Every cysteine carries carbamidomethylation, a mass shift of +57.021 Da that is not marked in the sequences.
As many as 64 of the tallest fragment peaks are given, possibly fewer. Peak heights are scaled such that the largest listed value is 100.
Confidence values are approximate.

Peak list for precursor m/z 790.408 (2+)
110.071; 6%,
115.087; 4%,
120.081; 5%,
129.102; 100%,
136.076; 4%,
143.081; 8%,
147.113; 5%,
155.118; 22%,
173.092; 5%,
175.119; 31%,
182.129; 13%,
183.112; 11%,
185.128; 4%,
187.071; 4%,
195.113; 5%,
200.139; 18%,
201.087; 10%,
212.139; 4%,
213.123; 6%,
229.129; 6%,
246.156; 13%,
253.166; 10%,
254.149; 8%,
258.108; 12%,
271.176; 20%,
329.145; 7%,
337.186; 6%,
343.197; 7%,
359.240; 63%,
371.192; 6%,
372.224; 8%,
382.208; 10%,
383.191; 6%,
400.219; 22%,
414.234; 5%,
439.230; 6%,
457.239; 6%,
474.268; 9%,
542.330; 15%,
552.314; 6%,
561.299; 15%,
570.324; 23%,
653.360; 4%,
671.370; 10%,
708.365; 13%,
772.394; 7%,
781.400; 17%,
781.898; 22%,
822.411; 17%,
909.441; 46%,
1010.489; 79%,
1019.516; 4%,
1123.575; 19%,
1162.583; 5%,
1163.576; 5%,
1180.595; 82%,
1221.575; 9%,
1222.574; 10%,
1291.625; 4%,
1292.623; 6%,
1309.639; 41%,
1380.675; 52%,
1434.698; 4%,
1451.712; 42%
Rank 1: KAAEGLTSNFSDIAR
Estimated probability: 0.99
Also possible: none found
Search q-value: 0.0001
Precursor neutral mass: 1578.801 Da
Residues whose order the peaks leave open: none
Matched peaks: y11 1180.595 | y9 1010.489 | y3 359.240 | y13 1380.675 | y8 909.441 | y14 1451.712 | y12 1309.639 | y1 175.119 | b6 570.324 | b4 400.219 | precursor-NH3++ 781.898 | b3 271.176 | y10 1123.575 | b2 200.139 | y7 822.411 | precursor-H2O++ 781.400 | y5 561.299 | a6 542.330 | y2 246.156 | b2-H2O 182.129 | y6 708.365 | int AEG 258.108 | b2-NH3 183.112 | b7 671.370 | b4-H2O 382.208 | b12 isotope 1222.574 | b3-H2O 253.166 | int AE 201.087 | b12 1221.575 | y4 474.268 | b3-NH3 254.149 | int AA 143.081 | a4 372.224 | int AAEG 329.145 | b6-H2O 552.314 | b5 457.239 | y2-NH3 229.129 | b4-NH3 383.191 | b5-H2O 439.230 | b8-NH3++ 371.192 | y12-H2O isotope 1292.623 | imm(F) 120.081 | y11-NH3 1163.576 | int AE-CO 173.092 | y11-H2O 1162.583 | b7-H2O 653.360 | int IA 185.128 | y14-NH3 1434.698 | y12-H2O 1291.625 | int EG 187.071 | int AA-CO 115.087 | b10 1019.516

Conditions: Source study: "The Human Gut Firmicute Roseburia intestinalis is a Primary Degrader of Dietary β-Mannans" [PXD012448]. Sample species: Roseburia intestinalis L1-82. Conditions of this sample: strain: L1-82; genome: PRJNA30005; medium: YCFA with 0.5% glucose; time: mid-exponential phase. Proteolytic enzyme: trypsin. MS2 spectra: HCD, acquired on Q Exactive.